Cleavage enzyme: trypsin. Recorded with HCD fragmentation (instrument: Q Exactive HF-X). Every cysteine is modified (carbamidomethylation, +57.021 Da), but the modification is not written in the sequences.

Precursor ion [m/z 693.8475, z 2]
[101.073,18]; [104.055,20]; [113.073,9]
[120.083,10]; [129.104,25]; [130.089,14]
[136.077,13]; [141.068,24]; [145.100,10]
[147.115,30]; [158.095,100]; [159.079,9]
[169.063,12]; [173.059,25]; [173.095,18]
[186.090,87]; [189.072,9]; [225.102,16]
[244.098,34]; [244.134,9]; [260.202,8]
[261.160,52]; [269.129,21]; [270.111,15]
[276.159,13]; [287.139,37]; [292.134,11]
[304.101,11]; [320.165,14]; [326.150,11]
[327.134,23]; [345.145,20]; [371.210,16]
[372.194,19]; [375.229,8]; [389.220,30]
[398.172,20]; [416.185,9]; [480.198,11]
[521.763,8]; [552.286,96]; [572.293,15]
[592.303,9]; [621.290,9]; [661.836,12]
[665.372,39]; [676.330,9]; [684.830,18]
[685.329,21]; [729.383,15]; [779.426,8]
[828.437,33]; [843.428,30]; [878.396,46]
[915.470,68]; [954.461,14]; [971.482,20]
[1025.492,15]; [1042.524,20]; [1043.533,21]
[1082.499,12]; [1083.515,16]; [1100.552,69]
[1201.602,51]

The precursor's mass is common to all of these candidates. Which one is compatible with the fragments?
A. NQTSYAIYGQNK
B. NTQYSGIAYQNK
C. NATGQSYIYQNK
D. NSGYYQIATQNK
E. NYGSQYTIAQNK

Pick C, NATGQSYIYQNK. The number of matched b and y ions is 4 for A, 5 for B, 12 for C, 3 for D and 3 for E.

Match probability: 99%
Ion assignments: y(1) +K = 147.115; y(2) +N = 261.160; y(3) +Q = 389.220; y(4) +Y = 552.286; y(5) +I = 665.372; y(6) +Y = 828.437; y(7) +S = 915.470; y(8) +Q = 1043.533; y(9) +G = 1100.552; y(10) +T = 1201.602; b(2) +NA = 186.090; b(3) +T = 287.139; y(1)-H2O = 129.104; y(1)-NH3 = 130.089; y(2)-NH3 = 244.134; y(3)-H2O = 371.210; y(3)-NH3 = 372.194; y(10)-H2O++ = 592.303; b(2)-NH3 = 169.063; b(3)-H2O = 269.129; b(3)-NH3 = 270.111; b(4)-H2O = 326.150; b(4)-NH3 = 327.134; a(2) = 158.095; precursor-NH3++ = 685.329; int TG-H2O = 141.068; int AT-CO = 145.100; int TG = 159.079; int AT = 173.095; int YQ = 292.134; Q immonium = 101.073; Y immonium = 136.077